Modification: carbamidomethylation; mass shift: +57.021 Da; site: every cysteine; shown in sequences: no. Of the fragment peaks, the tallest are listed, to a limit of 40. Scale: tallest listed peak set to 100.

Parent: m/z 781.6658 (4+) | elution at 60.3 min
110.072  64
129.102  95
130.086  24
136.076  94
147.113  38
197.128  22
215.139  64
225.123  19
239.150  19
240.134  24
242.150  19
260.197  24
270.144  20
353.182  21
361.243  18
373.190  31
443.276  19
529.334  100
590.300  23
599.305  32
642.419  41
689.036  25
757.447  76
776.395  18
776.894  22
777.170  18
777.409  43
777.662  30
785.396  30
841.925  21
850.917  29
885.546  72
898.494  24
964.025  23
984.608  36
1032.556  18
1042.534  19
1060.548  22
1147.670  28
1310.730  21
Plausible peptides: {"ELQKWDFIHMIQMLYYVKDIPATLK": 0.99}
PTMs: none; Chemical formula: C148H227N33O37S2; Precursor mass error: +0.1 ppm; Backbone bonds with an ion: 14 of 24; Species: Homo sapiens
Fragment assignments: 529.334 [y_5], 129.102 [y_1-H2O], 136.076 [Y immonium], 757.447 [y_7], 885.546 [y_8], 215.139 [a_2], 110.072 [H immonium], 777.409 [prec-NH3(4+)], 642.419 [y_6], 147.113 [y_1], 984.608 [y_9], 599.305 [b_9(2+)], 373.190 [int MIQ], 785.396 [b_12(2+)], 777.662 [prec-NH3(4+) iso1], 850.917 [b_13(2+)], 1147.670 [y_10], 130.086 [y_1-NH3], 260.197 [y_2], 590.300 [b_9-H2O(2+)], 964.025 [y_16(2+)], 776.894 [b_12-H2O(2+) iso1], 1060.548 [b_8], 353.182 [b_3-H2O], 1310.730 [y_11], 270.144 [int PAT], 242.150 [int LQ], 225.123 [b_2-H2O], 1042.534 [b_8-H2O], 443.276 [y_8(2+)], 777.170 [prec-H2O(4+)], 1032.556 [y_17(2+)], 361.243 [y_3], 776.395 [b_12-H2O(2+)]

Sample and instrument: Sample organism: Homo sapiens. Protease used: trypsin. The experiment used HCD for fragmentation.